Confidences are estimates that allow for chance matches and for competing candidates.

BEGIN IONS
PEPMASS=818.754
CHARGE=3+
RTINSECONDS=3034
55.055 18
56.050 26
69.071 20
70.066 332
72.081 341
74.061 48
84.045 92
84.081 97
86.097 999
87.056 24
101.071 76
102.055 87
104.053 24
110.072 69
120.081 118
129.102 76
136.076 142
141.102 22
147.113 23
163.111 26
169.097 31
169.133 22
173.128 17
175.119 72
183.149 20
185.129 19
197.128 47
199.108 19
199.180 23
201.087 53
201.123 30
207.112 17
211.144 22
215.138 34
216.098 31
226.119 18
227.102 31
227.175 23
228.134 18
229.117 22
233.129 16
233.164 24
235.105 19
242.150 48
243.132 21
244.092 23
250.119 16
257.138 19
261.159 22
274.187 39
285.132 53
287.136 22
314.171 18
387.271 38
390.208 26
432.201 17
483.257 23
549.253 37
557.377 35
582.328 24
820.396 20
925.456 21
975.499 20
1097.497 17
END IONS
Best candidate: [Gln->pyro-Glu]-QNLSKEELIAELQDC[Propionamide]EGLIVR
Confidence in the match: 0.90
Alternative assignments: nothing close
Formula: C105H176N28O37S
Bonds covered: 6 of 20
Protein: D-3-phosphoglycerate dehydrogenase (PHGDH, O43175)
Position in protein: 34-54
Taxon: Homo sapiens
Order not shown by the fragments: Q1-L8, I9-Q13, D14-E16, G17-L18
Peak annotations: 86.097: L/I immonium | 72.081: V immonium | 84.081: K-NH3 immonium | 84.045: a1+ | 102.055: E immonium | 101.071: Q immonium | 175.119: y1+ | 201.087: internal AE | 242.150: internal LQ | 274.187: y2+ | 387.271: y3+ | 557.377: y5+ | 215.138: internal EL-CO | 216.098: internal QD-CO | 201.123: internal LS | 87.056: N immonium | 199.180: internal LI-CO | 227.175: internal LI | 244.092: internal QD | 925.456: b8+ | 243.132: internal EL | 975.499: y8+ | 185.129: internal IA | 228.134: internal NL | 314.171: internal IAE | 173.128: internal LS-CO

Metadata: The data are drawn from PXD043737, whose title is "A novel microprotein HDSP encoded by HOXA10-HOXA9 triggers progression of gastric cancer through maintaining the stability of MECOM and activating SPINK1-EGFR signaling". The sample was prepared from Homo sapiens. For digestion, trypsin was used. Spectra from Q Exactive HF, fragmentation method HCD.